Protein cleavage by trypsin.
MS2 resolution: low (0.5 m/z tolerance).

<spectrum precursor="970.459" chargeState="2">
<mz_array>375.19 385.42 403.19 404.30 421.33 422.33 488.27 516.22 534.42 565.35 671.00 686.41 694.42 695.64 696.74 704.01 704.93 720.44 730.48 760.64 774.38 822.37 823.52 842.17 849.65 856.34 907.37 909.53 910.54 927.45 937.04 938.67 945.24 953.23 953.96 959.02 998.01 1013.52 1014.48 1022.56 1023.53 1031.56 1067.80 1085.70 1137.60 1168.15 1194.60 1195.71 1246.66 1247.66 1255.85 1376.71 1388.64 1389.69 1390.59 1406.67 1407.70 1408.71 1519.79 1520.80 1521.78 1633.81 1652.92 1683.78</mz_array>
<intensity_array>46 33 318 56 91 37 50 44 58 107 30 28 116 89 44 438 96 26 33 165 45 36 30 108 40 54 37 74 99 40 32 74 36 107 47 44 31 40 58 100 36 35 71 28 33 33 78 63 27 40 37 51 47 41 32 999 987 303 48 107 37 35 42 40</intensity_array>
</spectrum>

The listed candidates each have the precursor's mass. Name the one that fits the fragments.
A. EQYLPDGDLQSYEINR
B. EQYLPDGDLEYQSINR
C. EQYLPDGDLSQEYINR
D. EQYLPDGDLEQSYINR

C, sequence EQYLPDGDLSQEYINR.

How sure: confident
Fragment assignments:
403.19	b3-H2O
421.33	b3
516.22	b4-H2O
534.42	b4
565.35	y4
694.42	y5
704.01	y12 2+
760.64	y13 2+
822.37	y6
842.17	y14 2+
909.53	y7
1013.52	b9-H2O
1014.48	b9-NH3
1022.56	y8
1023.53	y8 isotope
1031.56	b9
1137.60	y9
1194.60	y10
1195.71	y10 isotope
1246.66	b11
1388.64	y12-H2O
1406.67	y12
1407.70	y12 isotope
1519.79	y13
1520.80	b13-H2O
1633.81	b14-H2O